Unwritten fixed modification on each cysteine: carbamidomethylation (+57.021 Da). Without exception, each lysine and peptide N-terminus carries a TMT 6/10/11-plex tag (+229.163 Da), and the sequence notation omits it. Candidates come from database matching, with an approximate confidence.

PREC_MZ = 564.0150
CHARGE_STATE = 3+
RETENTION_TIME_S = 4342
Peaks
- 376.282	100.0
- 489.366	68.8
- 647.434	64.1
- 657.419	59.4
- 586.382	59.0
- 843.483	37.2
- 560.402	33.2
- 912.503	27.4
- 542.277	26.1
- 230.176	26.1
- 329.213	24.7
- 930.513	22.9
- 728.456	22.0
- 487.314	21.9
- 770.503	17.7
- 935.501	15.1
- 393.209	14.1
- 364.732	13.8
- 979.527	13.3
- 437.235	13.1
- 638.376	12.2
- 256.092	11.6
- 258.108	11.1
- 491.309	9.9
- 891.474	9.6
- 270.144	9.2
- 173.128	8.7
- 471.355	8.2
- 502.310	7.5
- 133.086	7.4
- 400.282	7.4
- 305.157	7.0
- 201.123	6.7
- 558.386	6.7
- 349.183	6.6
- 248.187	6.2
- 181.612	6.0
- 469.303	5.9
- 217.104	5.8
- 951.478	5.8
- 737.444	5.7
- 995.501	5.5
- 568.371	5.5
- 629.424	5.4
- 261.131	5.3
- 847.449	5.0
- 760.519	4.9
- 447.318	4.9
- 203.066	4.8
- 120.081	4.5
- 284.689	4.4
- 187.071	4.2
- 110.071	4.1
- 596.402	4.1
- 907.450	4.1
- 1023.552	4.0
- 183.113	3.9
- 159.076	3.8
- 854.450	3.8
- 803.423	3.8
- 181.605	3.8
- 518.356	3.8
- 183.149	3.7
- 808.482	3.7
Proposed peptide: GLSVAADSLSAIK
Est. probability: 99%
Mods: only the fixed ones | Formula: C69[13C]8H134N16[15N]2O23 | Calculated mass: 1689.0078 Da | Mass error: +9.1 ppm | Matched intensity: 64% | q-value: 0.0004 | Source protein: Formate acetyltransferase 1 (pflB, P09373) | Observed mass: 1689.023 Da | Residues the ladder does not order: G1-L2
Marked peaks:
159.076 int SA
173.128 int LS-CO
183.113 int LS-H2O
187.071 int AD
201.123 int LS
203.066 int DS
258.108 int AAD
376.282 y1
400.282 b2
469.303 b3-H2O
471.355 y2-H2O
487.314 b3
489.366 y2
558.386 a4
560.402 y3
568.371 b4-H2O
586.382 b4
629.424 y4-H2O
647.434 y4
657.419 b5
728.456 b6
760.519 y5
843.483 b7
912.503 b8-H2O
930.513 b8

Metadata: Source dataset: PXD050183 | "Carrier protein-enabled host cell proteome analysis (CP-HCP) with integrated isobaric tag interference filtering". Organism(s): Escherichia coli. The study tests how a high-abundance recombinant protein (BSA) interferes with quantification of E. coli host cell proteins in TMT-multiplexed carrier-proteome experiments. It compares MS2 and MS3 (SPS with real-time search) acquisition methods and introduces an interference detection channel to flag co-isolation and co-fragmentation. Recorded for this sample: strain: DH5-alpha; material: cell lysate digest; medium: LB broth. The protease here was trypsin. The fragmentation method was HCD, and the measurements were made on Orbitrap Fusion.